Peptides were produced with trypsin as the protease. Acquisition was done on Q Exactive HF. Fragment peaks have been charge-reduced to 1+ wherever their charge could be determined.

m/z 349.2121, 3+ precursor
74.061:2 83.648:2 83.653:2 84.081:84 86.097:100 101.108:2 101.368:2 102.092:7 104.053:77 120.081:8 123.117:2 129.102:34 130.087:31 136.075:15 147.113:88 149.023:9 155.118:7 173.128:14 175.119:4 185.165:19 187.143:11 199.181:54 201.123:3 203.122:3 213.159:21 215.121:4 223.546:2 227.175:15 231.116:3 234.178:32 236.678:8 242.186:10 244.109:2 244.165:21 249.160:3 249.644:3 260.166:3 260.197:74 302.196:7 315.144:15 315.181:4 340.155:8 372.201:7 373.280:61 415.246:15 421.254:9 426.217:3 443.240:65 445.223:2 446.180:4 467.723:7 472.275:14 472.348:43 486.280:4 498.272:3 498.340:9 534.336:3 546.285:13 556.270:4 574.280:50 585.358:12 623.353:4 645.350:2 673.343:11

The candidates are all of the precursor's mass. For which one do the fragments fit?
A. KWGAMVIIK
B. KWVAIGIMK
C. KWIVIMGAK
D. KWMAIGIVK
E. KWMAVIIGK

Answer: A

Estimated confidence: very high, 99%
Annotated peaks: 74.061 y1²⁺, 84.081 immonium K-NH3, 86.097 immonium L/I, 101.108 a1, 104.053 immonium M, 129.102 y1-H2O, 130.087 y1-NH3, 147.113 y1, 185.165 internal VI-CO, 187.143 y3²⁺, 199.181 internal II-CO, 203.122 internal MV-CO, 213.159 internal VI, 227.175 internal II, 231.116 internal MV, 236.678 y4²⁺, 242.186 y2-H2O, 244.109 internal WG, 260.197 y2, 302.196 y5²⁺, 315.144 internal WGA, 315.181 b2, 372.201 b3, 373.280 y3, 415.246 a4, 426.217 b4-NH3, 443.240 b4, 472.348 y4, 546.285 a5, 556.270 b5-H2O, 574.280 b5, 645.350 a6, 673.343 b6